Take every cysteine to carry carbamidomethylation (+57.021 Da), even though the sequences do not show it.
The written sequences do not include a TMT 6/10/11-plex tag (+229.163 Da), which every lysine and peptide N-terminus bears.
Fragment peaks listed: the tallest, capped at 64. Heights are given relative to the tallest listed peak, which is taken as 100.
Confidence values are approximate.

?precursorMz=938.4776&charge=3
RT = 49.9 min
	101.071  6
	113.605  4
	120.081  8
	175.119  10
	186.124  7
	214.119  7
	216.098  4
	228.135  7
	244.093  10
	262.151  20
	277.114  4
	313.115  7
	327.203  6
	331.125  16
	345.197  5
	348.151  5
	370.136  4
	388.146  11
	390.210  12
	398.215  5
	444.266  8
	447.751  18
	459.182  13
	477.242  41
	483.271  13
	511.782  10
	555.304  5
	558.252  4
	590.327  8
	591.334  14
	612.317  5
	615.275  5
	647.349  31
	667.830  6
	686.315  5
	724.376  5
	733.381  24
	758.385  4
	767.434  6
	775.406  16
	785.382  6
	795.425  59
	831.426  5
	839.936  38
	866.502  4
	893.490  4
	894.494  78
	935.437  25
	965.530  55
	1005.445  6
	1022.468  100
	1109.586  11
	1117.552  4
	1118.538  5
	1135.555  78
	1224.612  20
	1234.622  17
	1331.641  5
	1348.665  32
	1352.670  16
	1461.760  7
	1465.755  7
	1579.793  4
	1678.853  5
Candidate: DVFGFVAGSDQLNVISCQGLSQSR
Assignment confidence: 99%
Mods: only the fixed ones
Monoisotopic mass: 2812.4017 Da
Share of listed intensity explained: 81%
Cleavages seen: 21 of 23
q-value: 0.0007
Neutral mass: 2812.411 Da
Assigned peaks:
y1 175.119
y2 262.151
y3 390.210
y4 477.242
y5 590.327
y6 647.349
y7 775.406
y8 935.437
y9 1022.468
y10 1135.555
y11 1234.622
y12 1348.665
y13 1461.760
b1 345.197
b2 444.266
b3 591.334
b5 795.425
b6 894.494
b7 965.530
b9 1109.586
b10 1224.612
b11 1352.670
b12 1465.755
b13 1579.793
b14 1678.853
y7-NH3 758.385
y9-NH3 1005.445
y10-H2O 1117.552
y12-NH3 1331.641
a5 767.434
a6 866.502
internal NV-CO 186.124
internal NV 214.119
internal SQ 216.098
internal LN 228.135
internal DQ 244.093
internal SDQ-H2O 313.115
internal LNV 327.203
internal SDQ 331.125
internal GSDQ 388.146
immonium Q 101.071
immonium F 120.081

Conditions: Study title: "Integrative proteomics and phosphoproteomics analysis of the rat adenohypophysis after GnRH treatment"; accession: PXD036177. Species: Rattus norvegicus. Sample details: material: adenohypophysis; multiplexed conditions: negative control and GnRH (gonadorelin) treated. The proteins underwent trypsin digestion. Precursors were fragmented using HCD; instrument: Q Exactive HF.